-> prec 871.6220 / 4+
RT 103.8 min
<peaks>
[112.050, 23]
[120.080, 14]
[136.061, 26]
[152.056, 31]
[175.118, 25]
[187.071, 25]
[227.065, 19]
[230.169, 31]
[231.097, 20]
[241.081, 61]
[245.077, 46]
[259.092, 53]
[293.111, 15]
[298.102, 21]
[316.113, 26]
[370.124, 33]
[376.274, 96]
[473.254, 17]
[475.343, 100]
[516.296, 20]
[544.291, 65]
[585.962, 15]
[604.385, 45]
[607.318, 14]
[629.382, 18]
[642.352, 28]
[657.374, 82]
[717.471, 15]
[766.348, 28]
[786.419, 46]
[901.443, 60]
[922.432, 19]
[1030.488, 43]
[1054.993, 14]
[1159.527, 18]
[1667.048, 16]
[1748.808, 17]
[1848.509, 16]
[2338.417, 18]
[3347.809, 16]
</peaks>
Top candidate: [TMT6plex]-ENAIEDEEEEEEEDDDEEEDDLEVK[TMT6plex] [0.90]
Modifications: a TMT 6/10/11-plex tag on the N-terminus and a TMT 6/10/11-plex tag on K25; Chemical formula: C135[13C]8H217N29[15N]2O69; Theoretical neutral mass: 3482.4633 Da; Precursor mass error: -1.3 ppm; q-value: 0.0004; Protein's organism: Homo sapiens; Precursor neutral mass: 3482.459 Da; Stretches of unproven order: E1-N2, E9-D21
Fragment matches: 227.065 -> int. ED-H2O | 230.169 -> cleaved tag | 231.097 -> int. EE-CO | 241.081 -> int. EE-H2O | 245.077 -> int. ED | 259.092 -> int. EE | 376.274 -> y1 | 473.254 -> b2 | 475.343 -> y2 | 516.296 -> a3 | 544.291 -> b3 | 604.385 -> y3 | 629.382 -> a4 | 657.374 -> b4 | 717.471 -> y4 | 786.419 -> b5 | 901.443 -> b6 | 1030.488 -> b7 | 1159.527 -> b8

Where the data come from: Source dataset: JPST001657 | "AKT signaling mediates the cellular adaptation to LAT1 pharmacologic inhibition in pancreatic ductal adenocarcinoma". The sample was obtained from Homo sapiens. Sample details: strain: MIA PaCa-2; material: cells. Protein cleavage by trypsin. Tandem mass spectra were obtained on Q Exactive.